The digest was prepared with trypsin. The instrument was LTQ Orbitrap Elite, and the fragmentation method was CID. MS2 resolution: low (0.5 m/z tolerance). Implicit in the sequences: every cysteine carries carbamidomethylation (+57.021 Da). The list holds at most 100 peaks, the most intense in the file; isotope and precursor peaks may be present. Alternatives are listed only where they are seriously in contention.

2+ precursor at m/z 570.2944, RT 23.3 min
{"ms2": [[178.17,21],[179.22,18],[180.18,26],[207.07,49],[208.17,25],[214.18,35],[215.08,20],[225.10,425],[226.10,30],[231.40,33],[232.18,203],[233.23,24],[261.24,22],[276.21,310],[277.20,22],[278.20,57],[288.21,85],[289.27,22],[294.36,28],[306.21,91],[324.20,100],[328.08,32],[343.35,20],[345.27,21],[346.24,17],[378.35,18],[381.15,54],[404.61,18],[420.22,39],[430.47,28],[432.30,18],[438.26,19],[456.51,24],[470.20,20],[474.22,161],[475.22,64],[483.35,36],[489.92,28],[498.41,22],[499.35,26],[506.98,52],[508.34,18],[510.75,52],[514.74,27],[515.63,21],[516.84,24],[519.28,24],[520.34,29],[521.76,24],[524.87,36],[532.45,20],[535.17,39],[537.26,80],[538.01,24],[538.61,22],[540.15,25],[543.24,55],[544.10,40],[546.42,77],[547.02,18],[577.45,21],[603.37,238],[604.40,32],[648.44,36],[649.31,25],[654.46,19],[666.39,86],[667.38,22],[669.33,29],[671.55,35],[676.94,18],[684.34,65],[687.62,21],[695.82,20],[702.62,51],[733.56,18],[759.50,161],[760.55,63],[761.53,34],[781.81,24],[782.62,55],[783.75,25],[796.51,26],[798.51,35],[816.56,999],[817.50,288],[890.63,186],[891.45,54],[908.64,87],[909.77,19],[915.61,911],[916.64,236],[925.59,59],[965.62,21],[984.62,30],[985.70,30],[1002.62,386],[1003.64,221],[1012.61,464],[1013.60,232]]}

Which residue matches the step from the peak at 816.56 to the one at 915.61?
Peak-to-peak difference 99.05; matches valine (V), residue mass 99.07.

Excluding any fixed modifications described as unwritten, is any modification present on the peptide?
Modifications to report: none.

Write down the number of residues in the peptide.
Residues: 11.

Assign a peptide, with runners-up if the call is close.
1) HSVGGVELEGR, probability 99%

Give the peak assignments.
816.56 [y8], 915.61 [y9], 225.10 [b2], 1002.62 [y10], 817.50 [y8 iso1], 603.37 [y5], 916.64 [y9 iso1], 1003.64 [y10 iso1], 232.18 [y2], 890.63 [b9-H2O], 759.50 [y7], 474.22 [y4], 324.20 [b3], 306.21 [b3-H2O], 908.64 [b9], 666.39 [b7], 537.26 [b6], 475.22 [y4 iso1], 760.55 [y7 iso1], 891.45 [b9-H2O iso1], 381.15 [b4], 207.07 [b2-H2O], 420.22 [b5-H2O], 648.44 [b7-H2O], 214.18 [y2-H2O], 798.51 [y8-H2O], 604.40 [y5 iso1], 984.62 [y10-H2O], 519.28 [b6-H2O], 667.38 [b7 iso1], 965.62 [b10], 438.26 [b5], 909.77 [b9 iso1]

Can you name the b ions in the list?
b2, b3, b4, b5, b6, b7, b9 and b10.

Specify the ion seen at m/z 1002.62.
The peak at m/z 1002.62 is assigned to y10, which represents the last 10 residues (SVGGVELEGR), charge 1+.